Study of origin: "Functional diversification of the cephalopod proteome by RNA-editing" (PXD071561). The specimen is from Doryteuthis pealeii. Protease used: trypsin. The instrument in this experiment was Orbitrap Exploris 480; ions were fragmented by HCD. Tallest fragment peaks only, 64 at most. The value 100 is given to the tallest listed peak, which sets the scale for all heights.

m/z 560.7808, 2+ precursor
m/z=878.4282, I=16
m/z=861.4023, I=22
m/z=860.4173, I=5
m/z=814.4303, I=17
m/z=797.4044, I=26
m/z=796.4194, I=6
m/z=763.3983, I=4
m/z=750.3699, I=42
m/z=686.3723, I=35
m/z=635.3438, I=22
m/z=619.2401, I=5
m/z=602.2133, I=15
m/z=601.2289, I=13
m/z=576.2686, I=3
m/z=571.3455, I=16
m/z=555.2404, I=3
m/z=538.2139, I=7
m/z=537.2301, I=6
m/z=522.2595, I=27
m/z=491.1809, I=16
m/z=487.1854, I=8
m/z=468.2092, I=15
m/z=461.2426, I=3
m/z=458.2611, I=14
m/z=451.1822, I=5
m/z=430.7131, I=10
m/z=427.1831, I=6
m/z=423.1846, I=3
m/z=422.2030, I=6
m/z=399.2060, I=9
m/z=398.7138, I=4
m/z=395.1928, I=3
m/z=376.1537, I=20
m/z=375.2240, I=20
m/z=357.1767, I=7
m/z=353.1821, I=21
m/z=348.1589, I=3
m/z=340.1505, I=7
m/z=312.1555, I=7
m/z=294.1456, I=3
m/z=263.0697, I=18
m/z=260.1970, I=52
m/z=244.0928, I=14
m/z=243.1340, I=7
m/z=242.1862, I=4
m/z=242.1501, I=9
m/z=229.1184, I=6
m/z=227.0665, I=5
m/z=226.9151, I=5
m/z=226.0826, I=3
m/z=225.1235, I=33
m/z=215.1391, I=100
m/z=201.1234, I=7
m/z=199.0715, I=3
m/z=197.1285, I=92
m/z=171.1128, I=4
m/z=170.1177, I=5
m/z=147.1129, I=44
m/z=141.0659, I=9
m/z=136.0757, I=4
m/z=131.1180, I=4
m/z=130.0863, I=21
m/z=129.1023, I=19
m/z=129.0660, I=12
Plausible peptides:
- ELQDLM(ox)DIK (prob. 0.99)
Formula: C47H81N11O18S
Theoretical neutral mass: 1119.5482 Da
Error: -1.0 ppm
Matched intensity: 69%
Bond coverage: 7 of 8
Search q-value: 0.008
Neutral mass: 1119.547 Da
Order not shown by the fragments: E1-L2
Assignments:
m/z=878.4282, I=16 <y7>
m/z=861.4023, I=22 <y7-NH3>
m/z=860.4173, I=5 <y7-H2O>
m/z=814.4303, I=17 <y7-CH4SO>
m/z=797.4044, I=26 <unknown>
m/z=796.4194, I=6 <unknown>
m/z=763.3983, I=4 <unknown>
m/z=750.3699, I=42 <y6>
m/z=686.3723, I=35 <y6-CH4SO>
m/z=635.3438, I=22 <y5>
m/z=619.2401, I=5 <unknown>
m/z=602.2133, I=15 <unknown>
m/z=601.2289, I=13 <unknown>
m/z=576.2686, I=3 <unknown>
m/z=571.3455, I=16 <y5-CH4SO>
m/z=555.2404, I=3 <unknown>
m/z=538.2139, I=7 <unknown>
m/z=537.2301, I=6 <unknown>
m/z=522.2595, I=27 <y4>
m/z=491.1809, I=16 <int(DLM(ox)D)>
m/z=487.1854, I=8 <unknown>
m/z=468.2092, I=15 <b4-H2O>
m/z=461.2426, I=3 <unknown>
m/z=458.2611, I=14 <y4-CH4SO>
m/z=451.1822, I=5 <unknown>
m/z=430.7131, I=10 <y7-H2O^2>
m/z=427.1831, I=6 <unknown>
m/z=423.1846, I=3 <unknown>
m/z=422.2030, I=6 <unknown>
m/z=399.2060, I=9 <unknown>
m/z=398.7138, I=4 <unknown>
m/z=395.1928, I=3 <unknown>
m/z=376.1537, I=20 <int(DLM(ox))>
m/z=375.2240, I=20 <y3>
m/z=357.1767, I=7 <int(LQD)>
m/z=353.1821, I=21 <b3-H2O>
m/z=348.1589, I=3 <unknown>
m/z=340.1505, I=7 <unknown>
m/z=312.1555, I=7 <unknown>
m/z=294.1456, I=3 <unknown>
m/z=263.0697, I=18 <int(M(ox)D)>
m/z=260.1970, I=52 <y2>
m/z=244.0928, I=14 <int(QD)>
m/z=243.1340, I=7 <b2>
m/z=242.1862, I=4 <y2-H2O>
m/z=242.1501, I=9 <int(LQ)>
m/z=229.1184, I=6 <int(DL)>
m/z=227.0665, I=5 <unknown>
m/z=226.9151, I=5 <unknown>
m/z=226.0826, I=3 <unknown>
m/z=225.1235, I=33 <b2-H2O>
m/z=215.1391, I=100 <a2>
m/z=201.1234, I=7 <int(DL-CO)>
m/z=199.0715, I=3 <unknown>
m/z=197.1285, I=92 <unknown>
m/z=171.1128, I=4 <unknown>
m/z=170.1177, I=5 <unknown>
m/z=147.1129, I=44 <y1>
m/z=141.0659, I=9 <unknown>
m/z=136.0757, I=4 <unknown>
m/z=131.1180, I=4 <unknown>
m/z=130.0863, I=21 <y1-NH3>
m/z=129.1023, I=19 <y1-H2O>
m/z=129.0660, I=12 <unknown>